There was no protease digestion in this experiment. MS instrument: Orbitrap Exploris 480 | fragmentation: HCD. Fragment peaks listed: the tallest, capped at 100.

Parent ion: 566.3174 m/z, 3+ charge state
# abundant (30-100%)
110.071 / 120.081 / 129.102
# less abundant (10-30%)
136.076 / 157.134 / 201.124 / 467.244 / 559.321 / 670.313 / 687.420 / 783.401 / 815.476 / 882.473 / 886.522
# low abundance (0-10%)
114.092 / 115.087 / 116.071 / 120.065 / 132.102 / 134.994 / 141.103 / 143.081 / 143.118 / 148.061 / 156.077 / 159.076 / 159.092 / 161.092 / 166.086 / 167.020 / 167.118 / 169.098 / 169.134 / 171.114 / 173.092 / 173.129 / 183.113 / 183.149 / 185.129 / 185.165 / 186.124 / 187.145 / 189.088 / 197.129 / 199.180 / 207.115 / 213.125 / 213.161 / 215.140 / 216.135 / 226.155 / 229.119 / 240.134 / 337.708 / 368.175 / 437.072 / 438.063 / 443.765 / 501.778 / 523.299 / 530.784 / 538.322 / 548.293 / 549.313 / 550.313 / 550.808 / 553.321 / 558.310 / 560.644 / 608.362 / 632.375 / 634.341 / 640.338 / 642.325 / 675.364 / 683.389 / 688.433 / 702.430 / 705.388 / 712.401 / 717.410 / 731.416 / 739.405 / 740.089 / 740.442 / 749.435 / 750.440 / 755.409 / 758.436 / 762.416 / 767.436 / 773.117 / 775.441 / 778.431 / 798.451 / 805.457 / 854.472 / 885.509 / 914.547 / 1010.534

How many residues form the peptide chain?
Peptide length = 14 residues.

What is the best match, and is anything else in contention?
[+42.0106]-VDREQLVQKARLAE
Reliability: confident, 99%
Close rivals: none in contention

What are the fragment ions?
{"y1 +E": 148.061, "y5": 559.321, "y6 +K": 687.420, "y7 +Q": 815.476, "y8 +V": 914.547, "y13^2+": 778.431, "b3^2+ +[+42.0106]-VDR": 207.115, "b5 +EQ": 670.313, "b6 +L": 783.401, "b7 +V": 882.473, "b8 +Q": 1010.534, "b11^2+ +KAR": 683.389, "b13^2+ +LA": 775.441, "y7-NH3": 798.451, "y12-NH3^2+": 712.401, "b12-NH3^2+": 731.416, "a1": 114.092, "a2": 229.119, "a5": 642.325, "a6": 755.409, "a7": 854.472, "prec-NH3^3+": 560.644}

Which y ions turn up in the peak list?
y1, y5, y6, y7, y8 and y13.

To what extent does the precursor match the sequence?
Calculation gives m/z 566.3162, hence an error of +2.1 ppm.

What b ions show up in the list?
b3, b5, b6, b7, b8, b11 and b13.